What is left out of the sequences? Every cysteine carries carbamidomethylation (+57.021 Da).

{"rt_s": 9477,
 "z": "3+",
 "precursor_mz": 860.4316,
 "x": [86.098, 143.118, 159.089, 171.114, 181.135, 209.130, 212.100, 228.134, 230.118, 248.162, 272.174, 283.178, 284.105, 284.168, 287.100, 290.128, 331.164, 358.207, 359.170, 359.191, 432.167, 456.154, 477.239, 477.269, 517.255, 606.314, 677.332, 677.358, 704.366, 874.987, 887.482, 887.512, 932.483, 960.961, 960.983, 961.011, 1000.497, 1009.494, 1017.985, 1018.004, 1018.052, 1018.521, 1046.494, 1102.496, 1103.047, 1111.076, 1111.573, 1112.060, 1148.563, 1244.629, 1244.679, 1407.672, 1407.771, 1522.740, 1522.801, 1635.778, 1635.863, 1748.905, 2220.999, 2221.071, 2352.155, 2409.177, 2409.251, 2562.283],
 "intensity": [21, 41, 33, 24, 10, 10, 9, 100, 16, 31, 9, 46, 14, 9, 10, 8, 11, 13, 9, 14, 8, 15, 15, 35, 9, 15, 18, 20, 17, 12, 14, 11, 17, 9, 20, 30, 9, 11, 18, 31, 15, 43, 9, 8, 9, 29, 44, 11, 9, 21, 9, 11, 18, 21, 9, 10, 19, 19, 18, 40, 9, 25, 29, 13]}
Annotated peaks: {"248.162": "y2 +TK", "477.269": "y4 +TQ", "606.314": "y5 +E", "677.358": "y6 +A", "887.482": "y8 +PI", "1244.679": "y11 +SRN", "1407.771": "y12 +Y", "704.366": "y12²⁺", "1522.740": "y13 +D", "1635.863": "y14 +L", "1748.905": "y15 +L", "874.987": "y15²⁺", "932.483": "y16²⁺ +D", "960.983": "y17²⁺ +G", "1018.004": "y18²⁺ +N", "2221.071": "y19 +W", "1111.076": "y19²⁺", "2352.155": "y20 +M", "2409.177": "y21 +G", "171.114": "b2 +GI", "228.134": "b3 +G", "359.170": "b4 +M", "1102.496": "b20²⁺", "358.207": "y3-H2O", "359.191": "y3-NH3", "1009.494": "y18-NH3²⁺", "143.118": "a2", "212.100": "int. NP", "230.118": "int. TQ", "287.100": "int. NGD", "331.164": "int. TQT", "432.167": "int. MWN", "86.098": "immonium L/I", "159.089": "immonium W", "1018.521": "y18²⁺ isotope", "1111.573": "y19²⁺ isotope", "1112.060": "y19²⁺ 2nd isotope"}
First choice: GIGMWNGDLLDYSRNPIAETQTK
Posterior probability: 99%
Alternative assignments: n/a
Modifications: none | Precursor mass error: +9.4 ppm | Share of listed intensity explained: 68% | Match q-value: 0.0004 | Measured neutral mass: 2578.273 Da | Order taken from the database: G1-I2, S13-N15, P16-I17, T22-K23

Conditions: The sample originates from Xenopus laevis. The digest was prepared with trypsin.